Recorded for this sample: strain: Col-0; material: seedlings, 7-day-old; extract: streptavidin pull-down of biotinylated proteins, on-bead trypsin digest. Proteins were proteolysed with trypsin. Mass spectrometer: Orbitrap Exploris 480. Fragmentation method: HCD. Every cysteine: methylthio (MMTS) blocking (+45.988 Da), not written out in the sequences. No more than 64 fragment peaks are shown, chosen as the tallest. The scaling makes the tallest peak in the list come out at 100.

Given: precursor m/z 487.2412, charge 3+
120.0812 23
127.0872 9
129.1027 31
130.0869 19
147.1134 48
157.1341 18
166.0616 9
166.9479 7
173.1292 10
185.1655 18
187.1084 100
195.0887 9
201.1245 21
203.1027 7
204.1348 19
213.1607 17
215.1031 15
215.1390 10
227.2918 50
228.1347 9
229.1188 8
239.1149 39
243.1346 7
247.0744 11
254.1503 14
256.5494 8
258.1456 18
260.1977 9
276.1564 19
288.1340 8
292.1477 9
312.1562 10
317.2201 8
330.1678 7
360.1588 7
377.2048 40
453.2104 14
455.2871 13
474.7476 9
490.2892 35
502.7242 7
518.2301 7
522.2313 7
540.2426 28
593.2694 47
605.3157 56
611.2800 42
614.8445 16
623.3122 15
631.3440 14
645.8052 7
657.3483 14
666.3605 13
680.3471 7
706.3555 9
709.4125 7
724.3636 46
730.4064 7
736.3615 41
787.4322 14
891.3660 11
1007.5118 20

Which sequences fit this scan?
DVTHSALMDLTEK
Est. probability: 99%

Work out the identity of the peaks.
129.10  y1-H2O+
130.09  y1-NH3+
147.11  y1+
173.13  int. VT-CO
187.11  a2+
201.12  int. VT
215.10  b2+
215.14  int. LT
229.12  int. DL
239.11  int. TH
247.07  int. MD
258.15  y2-H2O+
276.16  y2+
312.16  int. DLT-H2O
330.17  int. DLT
360.16  int. LMD
377.20  y3+
453.21  b4+
490.29  y4+
522.23  b5-H2O+
540.24  b5+
593.27  b6-H2O+
605.32  y5+
611.28  b6+
623.31  y11++
706.36  b7-H2O+
724.36  b7+
736.36  y6+
1007.51  y9+